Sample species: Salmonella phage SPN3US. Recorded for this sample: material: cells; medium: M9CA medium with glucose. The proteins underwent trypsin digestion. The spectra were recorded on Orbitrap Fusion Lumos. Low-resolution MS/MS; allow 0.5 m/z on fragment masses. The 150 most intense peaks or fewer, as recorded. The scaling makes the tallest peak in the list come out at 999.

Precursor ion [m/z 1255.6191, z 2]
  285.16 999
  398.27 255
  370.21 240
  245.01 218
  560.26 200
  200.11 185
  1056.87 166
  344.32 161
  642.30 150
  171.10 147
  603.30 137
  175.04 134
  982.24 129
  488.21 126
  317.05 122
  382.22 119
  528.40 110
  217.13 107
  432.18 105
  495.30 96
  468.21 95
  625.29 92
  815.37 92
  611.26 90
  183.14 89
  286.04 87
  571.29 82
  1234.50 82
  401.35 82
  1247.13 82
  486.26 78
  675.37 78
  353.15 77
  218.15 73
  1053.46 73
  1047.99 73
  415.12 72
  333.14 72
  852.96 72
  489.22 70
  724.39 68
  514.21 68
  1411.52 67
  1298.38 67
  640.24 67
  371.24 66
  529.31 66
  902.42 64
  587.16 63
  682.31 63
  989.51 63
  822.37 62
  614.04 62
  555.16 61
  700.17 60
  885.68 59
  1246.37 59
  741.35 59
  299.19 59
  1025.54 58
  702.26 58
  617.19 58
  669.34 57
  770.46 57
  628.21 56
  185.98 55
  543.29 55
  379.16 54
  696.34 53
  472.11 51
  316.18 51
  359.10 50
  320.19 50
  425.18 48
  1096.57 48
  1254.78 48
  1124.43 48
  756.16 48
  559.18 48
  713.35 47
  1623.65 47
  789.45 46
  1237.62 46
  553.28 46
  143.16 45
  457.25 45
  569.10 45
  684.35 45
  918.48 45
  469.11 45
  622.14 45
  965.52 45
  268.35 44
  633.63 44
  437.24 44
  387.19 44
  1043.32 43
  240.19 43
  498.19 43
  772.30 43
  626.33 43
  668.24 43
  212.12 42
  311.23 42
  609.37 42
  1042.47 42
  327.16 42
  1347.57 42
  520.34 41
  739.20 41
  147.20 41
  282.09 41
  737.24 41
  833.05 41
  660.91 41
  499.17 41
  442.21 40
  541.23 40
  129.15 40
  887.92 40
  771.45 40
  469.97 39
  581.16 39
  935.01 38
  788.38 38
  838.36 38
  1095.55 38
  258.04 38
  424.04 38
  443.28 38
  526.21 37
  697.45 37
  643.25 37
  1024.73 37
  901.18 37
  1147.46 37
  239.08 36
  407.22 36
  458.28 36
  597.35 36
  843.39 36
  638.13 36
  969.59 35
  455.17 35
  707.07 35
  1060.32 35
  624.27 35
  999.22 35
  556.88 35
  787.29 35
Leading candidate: VANLPFVGSDVLSSAAC[Carbamidomethyl]M[Oxidation]DKDVAK
Confidence: firm, 99%
Modifications: carbamidomethylation on C17 and oxidation on M18
Molecular formula: C107H176N28O37S2
Theoretical neutral mass: 2509.2193 Da
Mass error: +1.7 ppm
Matched intensity: 36%
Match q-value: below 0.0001
Measured neutral mass: 2509.224 Da
Residues whose order the peaks leave open: V1-A2, G8-V11, L12-S14, V22-A23
Annotation: 143.16 = a2 | 147.20 = y1 | 171.10 = b2 | 200.11 = y2-H2O | 285.16 = b3 | 299.19 = y3-H2O | 317.05 = y3 | 370.21 = a4 | 398.27 = b4 | 415.12 = y4-NH3 | 432.18 = y4 | 495.30 = b5 | 543.29 = y5-NH3 | 560.26 = y5 | 624.27 = b6-H2O | 625.29 = b6-NH3 | 626.33 = b6-NH3 iso1 | 642.30 = b6 | 643.25 = b6 iso1 | 675.37 = y6 | 713.35 = a7 | 724.39 = b7-NH3 | 741.35 = b7 | 770.46 = a8 | 822.37 = y7 | 982.24 = y8 | 1053.46 = y9 | 1056.87 = y20²⁺ | 1124.43 = y10 | 1411.52 = y13